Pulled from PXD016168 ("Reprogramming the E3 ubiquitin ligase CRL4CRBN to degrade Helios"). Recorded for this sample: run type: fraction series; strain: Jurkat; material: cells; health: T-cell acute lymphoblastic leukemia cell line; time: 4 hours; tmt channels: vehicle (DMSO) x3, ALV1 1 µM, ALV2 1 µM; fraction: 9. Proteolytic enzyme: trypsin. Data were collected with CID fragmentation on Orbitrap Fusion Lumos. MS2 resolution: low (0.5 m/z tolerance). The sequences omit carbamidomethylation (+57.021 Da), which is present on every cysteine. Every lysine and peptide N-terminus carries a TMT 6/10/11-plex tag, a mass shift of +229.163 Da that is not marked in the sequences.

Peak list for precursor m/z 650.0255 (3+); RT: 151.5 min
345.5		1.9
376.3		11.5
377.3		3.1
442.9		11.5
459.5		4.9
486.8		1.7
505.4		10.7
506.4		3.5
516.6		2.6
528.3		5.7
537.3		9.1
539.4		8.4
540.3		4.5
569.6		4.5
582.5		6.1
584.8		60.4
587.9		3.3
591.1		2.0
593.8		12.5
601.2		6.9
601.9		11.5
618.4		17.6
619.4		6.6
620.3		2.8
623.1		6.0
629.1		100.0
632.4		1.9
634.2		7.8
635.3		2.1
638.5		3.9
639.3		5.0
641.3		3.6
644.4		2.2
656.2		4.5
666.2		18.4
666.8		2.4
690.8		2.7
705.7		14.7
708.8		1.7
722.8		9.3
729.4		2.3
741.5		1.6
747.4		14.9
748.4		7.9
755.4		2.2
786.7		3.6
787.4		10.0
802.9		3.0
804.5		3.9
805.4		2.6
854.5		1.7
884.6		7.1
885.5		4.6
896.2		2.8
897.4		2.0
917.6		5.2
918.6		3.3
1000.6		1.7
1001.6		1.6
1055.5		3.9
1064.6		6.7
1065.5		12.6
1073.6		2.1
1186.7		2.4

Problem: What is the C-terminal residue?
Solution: K, lysine.

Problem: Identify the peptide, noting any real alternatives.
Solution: DM[+15.9949]VVNLFHELEK 99%

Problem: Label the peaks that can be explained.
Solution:
y1: 376.3
y1 iso1: 377.3
y5++: 442.9
y2: 505.4
y2 iso1: 506.4
y3: 618.4
y3 iso1: 619.4
b9++: 666.2
b10++: 722.8
y4: 747.4
y4 iso1: 748.4
b5: 804.5
b5 iso1: 805.4
y5: 884.6
y5 iso1: 885.5
b6: 917.6
b6 iso1: 918.6
b7: 1064.6